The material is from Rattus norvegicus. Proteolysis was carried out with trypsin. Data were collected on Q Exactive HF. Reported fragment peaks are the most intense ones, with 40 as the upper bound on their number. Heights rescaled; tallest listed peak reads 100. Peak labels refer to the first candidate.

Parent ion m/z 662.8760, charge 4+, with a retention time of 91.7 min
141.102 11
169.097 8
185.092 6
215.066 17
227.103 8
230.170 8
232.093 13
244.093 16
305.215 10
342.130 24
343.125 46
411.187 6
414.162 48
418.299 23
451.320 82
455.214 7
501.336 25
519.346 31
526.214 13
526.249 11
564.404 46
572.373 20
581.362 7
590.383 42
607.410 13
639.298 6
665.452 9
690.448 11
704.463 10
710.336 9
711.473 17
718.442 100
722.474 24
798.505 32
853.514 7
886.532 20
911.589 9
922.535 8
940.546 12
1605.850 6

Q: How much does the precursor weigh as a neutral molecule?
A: Evaluating 4 × (m/z − 1.00728) gives 2647.475 Da.

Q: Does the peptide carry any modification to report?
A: Yes (a TMTpro tag on the N-terminus and a TMTpro tag on K20).

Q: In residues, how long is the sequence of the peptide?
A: 20 amino acid residues.

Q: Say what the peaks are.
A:
ion	m/z
y1 +K(tmtpro)	451.320
y2 +I	564.404
y3 +T	665.452
y4 +G	722.474
y5 +M	853.514
y6 +S	940.546
b1 +(tmtpro)-L	418.299
b2 +T	519.346
b3 +A	590.383
b4 +Q	718.442
b6 +PA	886.532
y4-H2O	704.463
y6-H2O	922.535
b2-H2O	501.336
b3-H2O	572.373
a4	690.448
internal-PA-CO	141.102
internal-PA	169.097
internal-PS	185.092
internal-PE	227.103
internal-PED	342.130
internal-PSPE	411.187
internal-PEDL	455.214
internal-PSPED	526.214
internal-PEDLA	526.249
internal-PSPEDL	639.298
whole tag	305.215

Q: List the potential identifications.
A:
  (tmtpro)-LTAQPAPSPEDLALSMGTIK(tmtpro) | almost certain

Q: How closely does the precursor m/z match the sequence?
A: Theoretical m/z 662.8761; mass error -0.1 ppm.